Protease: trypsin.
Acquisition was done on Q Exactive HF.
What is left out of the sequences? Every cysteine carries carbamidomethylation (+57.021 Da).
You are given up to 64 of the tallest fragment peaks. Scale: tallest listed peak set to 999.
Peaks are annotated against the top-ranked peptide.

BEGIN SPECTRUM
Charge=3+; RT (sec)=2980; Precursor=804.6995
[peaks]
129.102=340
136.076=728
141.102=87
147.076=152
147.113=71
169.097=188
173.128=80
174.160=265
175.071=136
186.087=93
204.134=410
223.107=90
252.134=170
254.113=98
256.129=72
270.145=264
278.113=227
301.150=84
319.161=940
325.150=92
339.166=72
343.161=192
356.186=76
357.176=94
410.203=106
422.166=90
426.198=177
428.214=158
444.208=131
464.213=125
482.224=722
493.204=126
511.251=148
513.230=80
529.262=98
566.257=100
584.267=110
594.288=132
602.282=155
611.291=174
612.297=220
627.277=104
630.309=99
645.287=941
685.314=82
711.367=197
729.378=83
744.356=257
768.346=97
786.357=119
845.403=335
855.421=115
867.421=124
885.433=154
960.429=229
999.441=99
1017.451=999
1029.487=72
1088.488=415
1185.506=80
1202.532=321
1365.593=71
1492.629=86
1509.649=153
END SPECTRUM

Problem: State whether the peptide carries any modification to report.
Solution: Yes, record deamidation on N22.

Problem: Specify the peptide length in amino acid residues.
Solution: It contains 24 residues.

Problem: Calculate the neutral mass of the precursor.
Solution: 2411.077 Da = 3 × (m/z − 1.00728).

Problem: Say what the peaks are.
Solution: y9 1017.451; y5 645.287; y3 319.161; immonium Y 136.076; y4 482.224; y10 1088.488; y2 204.134; y1-H2O 129.102; y7 845.403; y11 1202.532; int PAT 270.145; y6 744.356; y8 960.429; int YN 278.113; b4 343.161; int PA 169.097; b5-H2O 426.198; int PAT-H2O 252.134; int PATSA 428.214; b7 602.282; b10-H2O 885.433; y14 1509.649; a2 147.076; b2 175.071; b5 444.208; y4-H2O 464.213; b9-H2O 786.357; b7-H2O 584.267; y9-H2O 999.441; int PATSAT 529.262; b3-H2O 254.113; int SPAT 357.176; int NA 186.087; b4-H2O 325.150; int GSYN 422.166; int PA-CO 141.102; y14-NH3 1492.629; y3-H2O 301.150; b8-H2O 685.314; b6-H2O 513.230; y11-NH3 1185.506; int SPA 256.129; b12-H2O 1029.487; y12 1365.593; y1 147.113

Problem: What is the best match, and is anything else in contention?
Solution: SSPATSATTVGSYNAGDTVYYN[Deamidated]GK
Posterior probability: 0.99
Close rivals: none in contention